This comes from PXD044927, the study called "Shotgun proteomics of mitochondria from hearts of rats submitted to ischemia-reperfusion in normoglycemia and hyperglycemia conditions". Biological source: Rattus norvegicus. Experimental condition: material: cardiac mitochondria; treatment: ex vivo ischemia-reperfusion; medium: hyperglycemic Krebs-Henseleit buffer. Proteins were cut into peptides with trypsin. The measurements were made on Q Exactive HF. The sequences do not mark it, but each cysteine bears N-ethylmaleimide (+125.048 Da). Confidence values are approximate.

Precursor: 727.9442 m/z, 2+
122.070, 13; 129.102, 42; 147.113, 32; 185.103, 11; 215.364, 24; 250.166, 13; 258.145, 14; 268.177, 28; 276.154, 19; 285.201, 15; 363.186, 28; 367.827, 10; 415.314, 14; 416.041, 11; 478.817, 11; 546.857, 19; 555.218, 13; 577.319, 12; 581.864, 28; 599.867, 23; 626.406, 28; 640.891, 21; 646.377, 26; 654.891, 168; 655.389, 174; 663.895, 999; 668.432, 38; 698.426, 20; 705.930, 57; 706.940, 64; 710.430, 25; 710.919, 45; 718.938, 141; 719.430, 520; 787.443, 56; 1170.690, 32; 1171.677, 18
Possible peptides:
#1 KRLNRPLTLSEK, probability 99%
Bond coverage: 7 of 11
Precursor neutral mass: 1453.874 Da
Residues the ladder does not order: L3-R5, P6-L7, T8-L9
Annotation: 129.102 y1-H2O, 147.113 y1, 258.145 y2-H2O, 268.177 b2-NH3, 276.154 y2, 285.201 b2, 363.186 y3, 546.857 b9++, 577.319 y5, 581.864 b10-NH3++, 646.377 b11-NH3++, 654.891 b11++, 655.389 y11-NH3++, 663.895 y11++, 668.432 b5, 718.938 prec-H2O++, 719.430 prec-NH3++, 787.443 y7, 1170.690 y10